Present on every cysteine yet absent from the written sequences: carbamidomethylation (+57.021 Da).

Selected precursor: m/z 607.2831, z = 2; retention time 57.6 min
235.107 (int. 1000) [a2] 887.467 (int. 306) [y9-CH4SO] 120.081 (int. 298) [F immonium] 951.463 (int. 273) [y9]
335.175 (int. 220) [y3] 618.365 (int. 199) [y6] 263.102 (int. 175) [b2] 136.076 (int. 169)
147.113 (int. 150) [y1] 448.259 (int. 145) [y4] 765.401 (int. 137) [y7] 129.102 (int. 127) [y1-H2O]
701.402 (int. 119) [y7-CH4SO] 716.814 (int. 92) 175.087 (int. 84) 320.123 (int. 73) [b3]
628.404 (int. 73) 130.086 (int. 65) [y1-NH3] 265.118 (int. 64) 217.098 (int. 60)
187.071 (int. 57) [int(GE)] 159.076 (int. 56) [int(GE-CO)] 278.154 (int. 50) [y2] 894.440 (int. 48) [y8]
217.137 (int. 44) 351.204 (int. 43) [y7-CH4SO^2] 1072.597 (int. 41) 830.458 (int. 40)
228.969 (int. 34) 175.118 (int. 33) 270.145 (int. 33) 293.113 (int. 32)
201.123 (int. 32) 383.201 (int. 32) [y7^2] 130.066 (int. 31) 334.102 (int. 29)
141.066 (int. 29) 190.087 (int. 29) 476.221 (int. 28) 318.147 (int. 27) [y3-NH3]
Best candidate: DFGEM[Oxidation]GLLGMK, probability 0.99
Theoretical neutral mass: 1212.5519 Da | Measured neutral mass: 1212.552 Da

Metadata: Conditions of this sample: organism: Metallosphaera javensis; material: whole cells; treatment: none (host monoculture). Digested with trypsin. Instrument used: Orbitrap Exploris 480. Fragmentation used: HCD.